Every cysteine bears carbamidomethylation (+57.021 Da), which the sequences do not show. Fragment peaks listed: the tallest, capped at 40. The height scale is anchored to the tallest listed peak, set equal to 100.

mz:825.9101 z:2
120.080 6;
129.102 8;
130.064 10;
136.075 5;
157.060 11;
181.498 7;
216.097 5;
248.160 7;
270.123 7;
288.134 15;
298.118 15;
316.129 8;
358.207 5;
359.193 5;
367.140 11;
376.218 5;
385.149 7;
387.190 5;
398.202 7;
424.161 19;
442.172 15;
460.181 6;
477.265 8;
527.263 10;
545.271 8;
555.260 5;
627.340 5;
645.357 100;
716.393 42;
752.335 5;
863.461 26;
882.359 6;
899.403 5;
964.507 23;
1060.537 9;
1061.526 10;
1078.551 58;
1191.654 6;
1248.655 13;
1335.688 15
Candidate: EWSGINTFAPATQTK
Est. probability: 0.99
Explained intensity: 79%
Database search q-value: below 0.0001
From protein: Translocase of chloroplast 34 (TOC34, Q41009)
Species: Pisum sativum
Neutral mass: 1649.806 Da
Peaks accounted for: y6 at 645.36, y10 at 1078.55, y7 at 716.39, y8 at 863.46, y9 at 964.51, a2 at 288.13, y13 at 1335.69, b2-H2O at 298.12, b4-H2O at 442.17, y12 at 1248.66, y10-NH3 at 1061.53, y10-H2O at 1060.54, y1-H2O at 129.10, b2 at 316.13, y4 at 477.27, y2 at 248.16, int PATQ at 398.20, b3-H2O at 385.15, immonium F at 120.08, b4 at 460.18, y6-H2O at 627.34, y3 at 376.22, y3-NH3 at 359.19, int NT at 216.10, y3-H2O at 358.21, b5-H2O at 555.26

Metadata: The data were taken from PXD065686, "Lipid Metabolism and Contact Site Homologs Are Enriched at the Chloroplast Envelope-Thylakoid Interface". Source species: Lathyrus oleraceus. Proteins were digested with trypsin. The mass spectrometer was Orbitrap Eclipse.